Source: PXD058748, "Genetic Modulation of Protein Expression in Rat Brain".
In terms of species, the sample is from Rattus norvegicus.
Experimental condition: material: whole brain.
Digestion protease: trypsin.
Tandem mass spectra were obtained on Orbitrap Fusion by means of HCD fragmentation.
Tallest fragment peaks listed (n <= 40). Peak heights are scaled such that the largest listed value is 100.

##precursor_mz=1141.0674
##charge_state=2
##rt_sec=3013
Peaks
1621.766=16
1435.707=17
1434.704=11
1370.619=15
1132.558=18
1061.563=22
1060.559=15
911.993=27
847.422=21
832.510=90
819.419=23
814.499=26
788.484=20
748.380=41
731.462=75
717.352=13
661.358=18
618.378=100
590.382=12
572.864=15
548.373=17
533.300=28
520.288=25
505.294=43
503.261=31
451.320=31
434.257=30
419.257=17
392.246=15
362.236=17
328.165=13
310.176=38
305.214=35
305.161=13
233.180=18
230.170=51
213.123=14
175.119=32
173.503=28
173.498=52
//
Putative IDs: {"(tmtpro)-GGNQGEGSTELQAPMPTFR": "near certain, 99%"}
Calculated monoisotopic mass: 2280.1129 Da
Precursor mass error: +3.2 ppm
Intensity explained: 32%
Organism: Rattus norvegicus
Precursor neutral mass: 2280.120 Da
Order taken from the database: G5-E6, G7-E10, L11-Q12, P14-M15, P16-F18
Assigned peaks: y_1 = 175.119 | y_2-17 = 305.161 | tag ion = 305.214 | b_1 = 362.236 | b_2 = 419.257 | y_4-17 = 503.261 | y_4 = 520.288 | b_3 = 533.300 | b_4 = 661.358 | y_6 = 748.380 | y_7 = 819.419 | b_6 = 847.422 | y_9 = 1060.559 | prec-17^2 = 1132.558 | y_13 = 1434.704 | y_13 M+1 = 1435.707